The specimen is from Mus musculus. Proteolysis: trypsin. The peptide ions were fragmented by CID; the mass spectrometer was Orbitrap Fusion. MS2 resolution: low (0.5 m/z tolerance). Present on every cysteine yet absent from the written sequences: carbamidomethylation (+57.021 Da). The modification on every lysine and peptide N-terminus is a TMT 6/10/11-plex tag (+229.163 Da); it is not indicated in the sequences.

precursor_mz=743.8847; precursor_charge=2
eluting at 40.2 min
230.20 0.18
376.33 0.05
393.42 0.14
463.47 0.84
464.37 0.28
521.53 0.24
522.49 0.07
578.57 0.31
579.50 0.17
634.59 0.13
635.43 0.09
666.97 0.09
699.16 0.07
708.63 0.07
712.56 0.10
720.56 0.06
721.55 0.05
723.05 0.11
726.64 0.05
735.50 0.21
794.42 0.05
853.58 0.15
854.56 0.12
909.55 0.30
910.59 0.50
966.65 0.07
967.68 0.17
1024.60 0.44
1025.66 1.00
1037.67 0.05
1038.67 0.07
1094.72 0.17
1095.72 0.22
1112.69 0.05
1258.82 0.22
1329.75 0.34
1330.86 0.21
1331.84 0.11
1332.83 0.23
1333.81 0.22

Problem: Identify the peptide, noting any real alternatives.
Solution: YGALCDDSK
ID confidence: firm, 99%

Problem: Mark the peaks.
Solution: y1 at 376.33; b1 at 393.42; y2 at 463.47; y2 isotope at 464.37; b3 at 521.53; b3 isotope at 522.49; y3 at 578.57; b4 at 634.59; b5 at 794.42; y5 at 853.58; b6 at 909.55; y6 at 966.65; b7 at 1024.60; y7 at 1037.67; y8 at 1094.72

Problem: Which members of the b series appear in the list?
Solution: b1, b3, b4, b5, b6 and b7.

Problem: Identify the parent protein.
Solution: Inositol hexakisphosphate and diphosphoinositol-pentakisphosphate kinase 2 (Ppip5k2, Q6ZQB6), residues 844 to 852.

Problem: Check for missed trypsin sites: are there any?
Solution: No missed cleavages.

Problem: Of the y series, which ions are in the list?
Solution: y1, y2, y3, y5, y6, y7 and y8.